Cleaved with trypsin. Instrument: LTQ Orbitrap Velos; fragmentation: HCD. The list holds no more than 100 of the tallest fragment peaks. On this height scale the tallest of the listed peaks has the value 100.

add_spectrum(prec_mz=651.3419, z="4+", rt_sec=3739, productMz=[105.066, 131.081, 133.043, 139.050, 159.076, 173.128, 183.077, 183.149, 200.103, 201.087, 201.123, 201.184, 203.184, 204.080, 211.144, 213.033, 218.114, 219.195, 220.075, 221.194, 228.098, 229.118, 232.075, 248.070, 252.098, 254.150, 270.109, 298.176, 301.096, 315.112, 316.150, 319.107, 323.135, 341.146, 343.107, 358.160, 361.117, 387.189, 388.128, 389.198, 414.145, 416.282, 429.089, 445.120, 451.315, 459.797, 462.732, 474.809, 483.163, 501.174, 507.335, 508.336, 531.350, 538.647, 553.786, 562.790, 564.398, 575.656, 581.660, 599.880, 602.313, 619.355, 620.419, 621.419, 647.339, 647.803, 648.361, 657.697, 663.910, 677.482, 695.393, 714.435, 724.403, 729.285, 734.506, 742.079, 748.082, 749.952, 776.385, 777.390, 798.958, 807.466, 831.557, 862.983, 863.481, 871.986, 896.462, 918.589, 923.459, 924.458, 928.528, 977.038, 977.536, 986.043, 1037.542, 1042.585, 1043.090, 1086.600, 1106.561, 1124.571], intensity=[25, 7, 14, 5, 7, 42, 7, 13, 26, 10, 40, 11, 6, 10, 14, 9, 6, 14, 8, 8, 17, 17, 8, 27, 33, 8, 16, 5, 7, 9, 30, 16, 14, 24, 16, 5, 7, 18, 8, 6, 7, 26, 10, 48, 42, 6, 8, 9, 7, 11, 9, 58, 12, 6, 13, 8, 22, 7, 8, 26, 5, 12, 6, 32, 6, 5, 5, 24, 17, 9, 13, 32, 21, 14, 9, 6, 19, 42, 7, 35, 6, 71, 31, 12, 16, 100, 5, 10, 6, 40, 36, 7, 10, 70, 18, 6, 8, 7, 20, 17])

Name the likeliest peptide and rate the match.
[Acetyl]-ASC[Carbamidomethyl]ASIDIEDATQHLRDILK[iTRAQ8plex] (confidence 0.99)

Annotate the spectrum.
m/z 871.986: y12²⁺
m/z 807.466: y11²⁺
m/z 986.043: y14²⁺
m/z 173.128: int. SI-CO
m/z 749.952: y10²⁺
m/z 451.315: y1
m/z 201.123: int. SI
m/z 928.528: y13²⁺
m/z 714.435: y9²⁺
m/z 316.150: int. SID
m/z 248.070: int. SC[Carbamidomethyl]
m/z 599.880: y7²⁺
m/z 657.697: y14³⁺
m/z 564.398: y2
m/z 724.403: y16³⁺
m/z 748.082: y17³⁺
m/z 387.189: int. ASID
m/z 229.118: int. ID
m/z 663.910: y8²⁺
m/z 319.107: int. SC[Carbamidomethyl]A
m/z 863.481: y12-NH3²⁺
m/z 343.107: b3-H2O
m/z 133.043: immonium C(cam)
m/z 729.285: b7-H2O
m/z 695.393: y15³⁺
m/z 619.355: y13³⁺
m/z 531.350: y6²⁺
m/z 862.983: y12-H2O²⁺
m/z 501.174: b5-H2O
m/z 204.080: int. C[Carbamidomethyl]A-CO
m/z 977.536: y14-NH3²⁺
m/z 201.087: b2
m/z 474.809: y5²⁺
m/z 677.482: y3
m/z 1043.090: y15²⁺+i
m/z 232.075: int. C[Carbamidomethyl]A
m/z 581.660: y12³⁺
m/z 220.075: int. SC[Carbamidomethyl]-CO
m/z 159.076: int. AS
m/z 301.096: int. SC[Carbamidomethyl]A-H2O
m/z 414.145: b4-H2O
m/z 183.077: b2-H2O
m/z 361.117: b3
m/z 131.081: int. AS-CO
m/z 977.038: y14-H2O²⁺
m/z 1042.585: y15²⁺
m/z 538.647: y11³⁺
m/z 798.958: y11-NH3²⁺
m/z 358.160: int. DIE

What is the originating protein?
Enhancer of mRNA-decapping protein 4 (Edc4, Q3ZAV8, Rattus norvegicus), residues 2 to 21.

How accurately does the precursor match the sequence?
That is an error of +0.4 ppm, since the calculated m/z is 651.3417.

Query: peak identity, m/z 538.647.
The peak at m/z 538.647 is assigned to y11³⁺, which represents the last 11 residues (DATQHLRDILK), charge 3+.

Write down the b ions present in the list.
b2 and b3.